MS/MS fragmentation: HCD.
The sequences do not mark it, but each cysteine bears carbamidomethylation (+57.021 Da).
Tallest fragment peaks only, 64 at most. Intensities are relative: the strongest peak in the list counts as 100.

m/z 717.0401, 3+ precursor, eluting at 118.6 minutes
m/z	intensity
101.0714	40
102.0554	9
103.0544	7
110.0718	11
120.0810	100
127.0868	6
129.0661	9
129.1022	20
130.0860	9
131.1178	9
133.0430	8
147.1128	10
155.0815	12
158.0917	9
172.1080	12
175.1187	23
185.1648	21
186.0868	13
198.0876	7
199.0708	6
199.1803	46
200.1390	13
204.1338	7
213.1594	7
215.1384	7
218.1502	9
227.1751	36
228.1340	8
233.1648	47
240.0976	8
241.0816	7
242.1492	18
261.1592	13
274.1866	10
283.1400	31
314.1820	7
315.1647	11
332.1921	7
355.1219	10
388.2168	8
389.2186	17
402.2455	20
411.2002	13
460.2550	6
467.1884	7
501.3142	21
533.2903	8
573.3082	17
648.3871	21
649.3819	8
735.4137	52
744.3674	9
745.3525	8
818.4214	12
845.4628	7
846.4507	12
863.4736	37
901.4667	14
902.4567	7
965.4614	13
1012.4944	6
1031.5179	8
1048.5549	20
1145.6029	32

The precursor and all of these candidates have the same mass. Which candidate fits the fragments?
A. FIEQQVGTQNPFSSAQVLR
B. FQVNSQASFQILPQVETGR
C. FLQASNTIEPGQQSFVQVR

C fits best. Number of matched b and y ions: 3 for A, 1 for B and 13 for C.

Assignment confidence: firm
Marked peaks:
175.1187: y1
274.1866: y2
402.2455: y3
501.3142: y4
648.3871: y5
735.4137: y6
863.4736: y7
1048.5549: y9
1145.6029: y10
573.3082: y10(2+)
261.1592: b2
389.2186: b3
460.2550: b4
158.0917: y1-NH3
845.4628: y7-H2O
846.4507: y7-NH3
1031.5179: y9-NH3
744.3674: b7-H2O
745.3525: b7-NH3
233.1648: a2
127.0868: int PG-CO
155.0815: int PG
186.0868: int GQ
200.1390: int VQ-CO
215.1384: int TI
228.1340: int VQ
242.1492: int LQ
283.1400: int PGQ
411.2002: int PGQQ
101.0714: imm. Q
102.0554: imm. E
120.0810: imm. F